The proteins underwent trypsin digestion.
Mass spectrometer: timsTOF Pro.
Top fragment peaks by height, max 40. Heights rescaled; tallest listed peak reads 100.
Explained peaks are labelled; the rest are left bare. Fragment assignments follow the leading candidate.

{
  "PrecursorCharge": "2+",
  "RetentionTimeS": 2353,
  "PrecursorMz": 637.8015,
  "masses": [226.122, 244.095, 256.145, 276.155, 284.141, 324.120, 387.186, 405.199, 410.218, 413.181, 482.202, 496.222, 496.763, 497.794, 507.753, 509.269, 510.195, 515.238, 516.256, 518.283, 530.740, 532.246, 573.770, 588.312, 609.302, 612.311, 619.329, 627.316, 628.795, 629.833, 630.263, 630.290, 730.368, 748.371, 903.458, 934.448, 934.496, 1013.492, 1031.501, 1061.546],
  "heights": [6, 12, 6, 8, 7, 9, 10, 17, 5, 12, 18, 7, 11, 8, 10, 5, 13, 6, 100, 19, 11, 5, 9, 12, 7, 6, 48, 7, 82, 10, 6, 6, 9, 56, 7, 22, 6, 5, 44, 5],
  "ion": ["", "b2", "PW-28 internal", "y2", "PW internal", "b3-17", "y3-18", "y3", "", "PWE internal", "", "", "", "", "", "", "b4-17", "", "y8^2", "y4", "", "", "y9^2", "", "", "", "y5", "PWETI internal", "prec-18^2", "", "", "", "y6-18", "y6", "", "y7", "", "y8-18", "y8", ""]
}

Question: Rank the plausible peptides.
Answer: QDPWETIEEK
Chance of being right: 99%

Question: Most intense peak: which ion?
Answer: m/z 516.256 is identified as y8^2, representing the last 8 residues (PWETIEEK), charge 2+.

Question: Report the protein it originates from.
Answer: Small ribosomal subunit protein bS1 (CE91St7_28950, A0A076IRF5), residues 373 to 382; number of other genes with the same peptide: 1.

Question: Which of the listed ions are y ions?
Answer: y2, y3, y4, y5, y6, y7, y8 and y9.

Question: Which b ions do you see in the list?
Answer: b2.